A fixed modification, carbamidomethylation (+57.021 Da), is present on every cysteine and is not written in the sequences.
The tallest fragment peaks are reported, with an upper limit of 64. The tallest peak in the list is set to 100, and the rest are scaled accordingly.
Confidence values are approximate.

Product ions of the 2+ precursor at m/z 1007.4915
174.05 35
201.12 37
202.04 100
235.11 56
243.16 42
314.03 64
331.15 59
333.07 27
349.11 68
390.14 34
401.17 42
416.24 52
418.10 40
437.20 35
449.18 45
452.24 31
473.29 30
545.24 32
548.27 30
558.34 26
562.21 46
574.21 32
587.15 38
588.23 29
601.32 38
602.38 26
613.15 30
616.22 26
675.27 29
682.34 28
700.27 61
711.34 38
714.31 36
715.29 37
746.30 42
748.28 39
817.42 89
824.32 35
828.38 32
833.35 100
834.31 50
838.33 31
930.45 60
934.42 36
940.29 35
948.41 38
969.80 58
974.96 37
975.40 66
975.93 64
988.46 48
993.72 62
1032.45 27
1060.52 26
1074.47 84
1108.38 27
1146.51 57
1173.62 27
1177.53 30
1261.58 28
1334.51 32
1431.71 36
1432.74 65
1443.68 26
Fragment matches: a2 at 174.05, b2 at 202.04, b3-H2O at 331.15, b3 at 349.11, b4-H2O at 418.10, y5 at 601.32, y6-H2O at 682.34, y6 at 700.27, y8 at 828.38, y16++ at 833.35, y11 at 1173.62, y14 at 1431.71
Sequence: NSFSFGNSDETGAVEILVK
Probability: 0.90
Alternative assignments: none
Modified residues: none
Molecular formula: C88H136N22O32
Mass error: -0.3 ppm
Intensity explained: 23%
Bonds covered: 7 of 18
From protein: DUF3386 domain-containing protein (Tery_3401, Q10Z22)
Precursor neutral mass: 2012.968 Da

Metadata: The sample is from Trichodesmium erythraeum IMS101. Sample conditions: strain: IMS101. The proteins underwent trypsin digestion. For these measurements the instrument was Orbitrap Fusion. Low-resolution MS/MS; allow 0.5 m/z on fragment masses.